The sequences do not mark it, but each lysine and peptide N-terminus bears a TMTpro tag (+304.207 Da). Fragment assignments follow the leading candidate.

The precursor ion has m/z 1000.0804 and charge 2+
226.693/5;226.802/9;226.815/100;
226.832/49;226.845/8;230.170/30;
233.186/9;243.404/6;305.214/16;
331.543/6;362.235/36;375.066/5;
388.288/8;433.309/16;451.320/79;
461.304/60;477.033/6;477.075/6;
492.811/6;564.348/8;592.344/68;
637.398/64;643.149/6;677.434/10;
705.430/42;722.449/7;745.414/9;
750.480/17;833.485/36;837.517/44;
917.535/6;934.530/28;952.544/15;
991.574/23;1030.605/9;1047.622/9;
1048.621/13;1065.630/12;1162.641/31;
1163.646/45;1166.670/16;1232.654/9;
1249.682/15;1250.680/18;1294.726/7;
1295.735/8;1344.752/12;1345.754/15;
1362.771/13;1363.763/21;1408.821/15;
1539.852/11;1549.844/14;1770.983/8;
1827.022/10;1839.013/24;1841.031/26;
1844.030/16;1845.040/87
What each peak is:
305.214 → whole tag
362.235 → b1
433.309 → a2
451.320 → y1
461.304 → b2
564.348 → a3
592.344 → b3
637.398 → y2
677.434 → a4
705.430 → b4
750.480 → y3
833.485 → b5
837.517 → y4
934.530 → b6
952.544 → y5
991.574 → precursor-NH3(2+)
1030.605 → b7-NH3
1047.622 → b7
1065.630 → y6
1162.641 → b8
1166.670 → y7
1232.654 → b9-NH3
1249.682 → b9
1250.680 → b9 13C
1294.726 → y8
1295.735 → y8 13C
1344.752 → b10-H2O
1345.754 → b10-NH3
1362.771 → b10
1363.763 → b10 13C
Best match: GVMLQTLDSLWK
Match confidence: firm
PTMs: only the fixed ones; Chemical formula: C79[13C]14H153N17[15N]4O24S; Monoisotopic mass: 1998.1469 Da; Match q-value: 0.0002; Neutral mass: 1998.146 Da; Residues the ladder does not order: none

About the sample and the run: Cleavage enzyme: trypsin. MS instrument: Orbitrap Fusion Lumos.